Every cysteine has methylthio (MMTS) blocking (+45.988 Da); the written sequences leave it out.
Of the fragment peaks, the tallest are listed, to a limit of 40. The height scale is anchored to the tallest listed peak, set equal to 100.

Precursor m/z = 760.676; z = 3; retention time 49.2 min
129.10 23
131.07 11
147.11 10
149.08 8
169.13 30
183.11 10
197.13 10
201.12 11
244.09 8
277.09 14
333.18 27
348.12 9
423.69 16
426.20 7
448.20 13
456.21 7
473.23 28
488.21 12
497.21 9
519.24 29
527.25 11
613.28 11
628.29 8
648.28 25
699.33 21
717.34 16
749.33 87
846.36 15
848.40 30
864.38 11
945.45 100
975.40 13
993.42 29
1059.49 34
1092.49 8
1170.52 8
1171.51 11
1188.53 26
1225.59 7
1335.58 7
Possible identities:
1. EGKETTAM[Oxidation]EVENPVTEADGEK 99%
Modifications: oxidation on M8
Molecular formula: C92H150N24O41S
Calculated mass: 2279.0111 Da
Protein's organism: Marchantia polymorpha
Order not shown by the fragments: E1-A7, G19-E20
Identified fragments: 147.11 [y1], 333.18 [y3], 448.20 [y4], 519.24 [y5], 648.28 [y6], 749.33 [y7], 848.40 [y8], 945.45 [y9], 473.23 [y9^2+], 1059.49 [y10], 1188.53 [y11], 717.34 [b7], 864.38 [b8], 993.42 [b9], 497.21 [b9^2+], 1092.49 [b10], 1335.58 [b12], 129.10 [y1-H2O], 1170.52 [y11-H2O], 1171.51 [y11-NH3], 149.08 [b3-H2O^2+], 426.20 [b4-H2O], 527.25 [b5-H2O], 628.29 [b6-H2O], 699.33 [b7-H2O], 846.36 [b8-H2O], 423.69 [b8-H2O^2+], 975.40 [b9-H2O], 488.21 [b9-H2O^2+], 169.13 [PV-CO internal], 183.11 [VT-H2O internal], 197.13 [PV internal], 201.12 [VT internal], 244.09 [EN internal], 277.09 [M[Oxidation]E internal], 348.12 [AM[Oxidation]E internal], 613.28 [PVTEAD internal]

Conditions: The biological material was derived from Marchantia polymorpha. Cleaved with trypsin. These are HCD spectra acquired on Orbitrap Exploris 480.